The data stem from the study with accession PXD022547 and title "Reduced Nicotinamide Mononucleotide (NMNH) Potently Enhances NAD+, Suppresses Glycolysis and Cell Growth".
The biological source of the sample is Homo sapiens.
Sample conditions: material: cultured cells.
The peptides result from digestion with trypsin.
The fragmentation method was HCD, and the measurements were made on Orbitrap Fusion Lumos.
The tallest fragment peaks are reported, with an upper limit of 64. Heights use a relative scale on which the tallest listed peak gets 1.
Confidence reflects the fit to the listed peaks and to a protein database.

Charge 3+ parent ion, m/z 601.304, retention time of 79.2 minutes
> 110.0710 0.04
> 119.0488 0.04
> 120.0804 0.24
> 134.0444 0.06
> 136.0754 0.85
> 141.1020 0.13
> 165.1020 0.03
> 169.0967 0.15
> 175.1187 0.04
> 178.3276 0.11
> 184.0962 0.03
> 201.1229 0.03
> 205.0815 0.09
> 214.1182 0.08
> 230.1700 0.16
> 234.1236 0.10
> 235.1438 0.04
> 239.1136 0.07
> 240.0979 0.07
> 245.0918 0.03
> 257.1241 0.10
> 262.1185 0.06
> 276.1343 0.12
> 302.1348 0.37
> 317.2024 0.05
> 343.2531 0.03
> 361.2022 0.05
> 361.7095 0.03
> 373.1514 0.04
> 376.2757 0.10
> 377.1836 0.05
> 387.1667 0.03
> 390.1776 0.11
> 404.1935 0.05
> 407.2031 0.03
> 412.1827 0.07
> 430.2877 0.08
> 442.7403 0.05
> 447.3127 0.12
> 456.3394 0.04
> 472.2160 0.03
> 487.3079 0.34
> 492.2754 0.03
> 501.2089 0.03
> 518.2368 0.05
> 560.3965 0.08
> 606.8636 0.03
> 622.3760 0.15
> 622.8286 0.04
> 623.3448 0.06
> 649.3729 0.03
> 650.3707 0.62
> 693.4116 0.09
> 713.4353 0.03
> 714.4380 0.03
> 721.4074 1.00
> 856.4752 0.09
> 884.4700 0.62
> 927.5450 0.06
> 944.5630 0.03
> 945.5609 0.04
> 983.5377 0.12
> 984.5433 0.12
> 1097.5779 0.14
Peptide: (+229.16)-SLGYAYVNFQQPAD
Posterior probability: 99%
Monoisotopic mass: 1800.8886 Da; Intensity explained: 80%; Cleavages seen: 11 of 13; Precursor neutral mass: 1800.890 Da; Order not fixed by the main ion series: F9-Q11
Assigned peaks: 120.08 (imm F), 134.04 (y1), 136.08 (imm Y), 141.10 (int(PA-28)), 169.10 (int(PA)), 205.08 (y2), 214.12 (int(VN)), 230.17 (cleaved tag), 234.12 (int(NF-28)), 257.12 (int(QQ)), 262.12 (int(NF)), 276.13 (int(FQ)), 302.13 (y3), 317.20 (b1), 377.18 (int(YVN)), 390.18 (int(NFQ)), 404.19 (int(FQQ)), 412.18 (y4-18), 430.29 (b2), 487.31 (b3), 518.24 (int(NFQQ)), 622.38 (a4), 650.37 (b4), 693.41 (a5), 721.41 (b5), 856.48 (a6), 884.47 (b6), 983.54 (b7), 984.54 (b7 isotope), 1097.58 (b8)